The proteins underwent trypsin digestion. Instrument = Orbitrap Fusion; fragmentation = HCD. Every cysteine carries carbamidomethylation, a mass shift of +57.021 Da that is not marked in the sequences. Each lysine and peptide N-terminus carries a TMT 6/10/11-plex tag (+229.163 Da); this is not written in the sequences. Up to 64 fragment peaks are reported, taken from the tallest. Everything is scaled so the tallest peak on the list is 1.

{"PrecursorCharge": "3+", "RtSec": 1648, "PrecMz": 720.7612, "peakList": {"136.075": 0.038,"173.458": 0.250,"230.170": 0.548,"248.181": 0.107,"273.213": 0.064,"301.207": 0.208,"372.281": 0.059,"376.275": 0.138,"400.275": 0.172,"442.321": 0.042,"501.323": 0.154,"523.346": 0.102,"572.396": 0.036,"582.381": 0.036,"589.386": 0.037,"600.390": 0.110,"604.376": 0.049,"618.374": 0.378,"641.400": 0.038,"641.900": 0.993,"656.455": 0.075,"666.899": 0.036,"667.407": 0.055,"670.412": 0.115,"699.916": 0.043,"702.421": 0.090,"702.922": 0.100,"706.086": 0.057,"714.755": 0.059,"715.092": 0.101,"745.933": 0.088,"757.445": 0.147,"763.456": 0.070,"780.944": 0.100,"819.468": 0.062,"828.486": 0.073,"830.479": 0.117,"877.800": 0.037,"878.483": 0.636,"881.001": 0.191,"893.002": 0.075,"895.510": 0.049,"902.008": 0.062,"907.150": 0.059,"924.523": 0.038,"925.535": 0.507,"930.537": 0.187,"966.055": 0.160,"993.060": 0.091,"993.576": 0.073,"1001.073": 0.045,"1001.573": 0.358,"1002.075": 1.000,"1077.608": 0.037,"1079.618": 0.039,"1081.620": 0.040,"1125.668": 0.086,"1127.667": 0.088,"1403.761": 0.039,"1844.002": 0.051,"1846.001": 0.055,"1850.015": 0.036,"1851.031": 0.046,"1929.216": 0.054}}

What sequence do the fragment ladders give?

A neutral mass of 2159.262 Da follows from the precursor at m/z 720.7612 with charge 3+.

Take water plus a proton (19.018) as the start and read the y series from the C-terminus:
y1 376.275: +357.257 = K(+229.16)
y2 523.346: +147.071 = F
y3 670.412: +147.066 = F
y4 757.445: +87.033 = S
y5 828.486: +71.041 = A
y6 925.535: +97.049 = P
The last y ion falls 1234.73 short of MH+, which corresponds to a gap of unknown composition

For the b series, read from the N-terminus and start from a proton (1.007):
b1 301.207: +300.200 = A with the terminal +229.16
b2 400.275: +99.068 = V
b3 501.323: +101.048 = T
b4 600.390: +99.067 = V
b5 763.456: +163.066 = Y
b6 878.483: +115.027 = D

Joining the ladders at b 878.483 and y 925.535: 357.26 = K(+229.16)

The match is AVTVYDKPASFFK (calculated mass 2159.260 Da).

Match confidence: confident, 99%
Annotation: 136.08 = Imm-Y, 230.17 = cleaved tag, 273.21 = a1+, 301.21 = b1+, 372.28 = a2+, 376.28 = y1+, 400.28 = b2+, 501.32 = b3+, 523.35 = y2+, 572.40 = a4+, 582.38 = b4-H2O+, 600.39 = b4+, 618.37 = b7++, 641.90 = y7++, 666.90 = b8++, 667.41 = b8++ isotope, 670.41 = y3+, 702.42 = b9++, 702.92 = b9++ isotope, 714.76 = p-H2O+++, 715.09 = p-H2O+++ isotope, 745.93 = b10++, 757.45 = y4+, 763.46 = b5+, 780.94 = y9++, 819.47 = b11++, 828.49 = y5+, 830.48 = y10++, 878.48 = b6+, 881.00 = y11++, 893.00 = b12++, 925.54 = y6+, 930.54 = y12++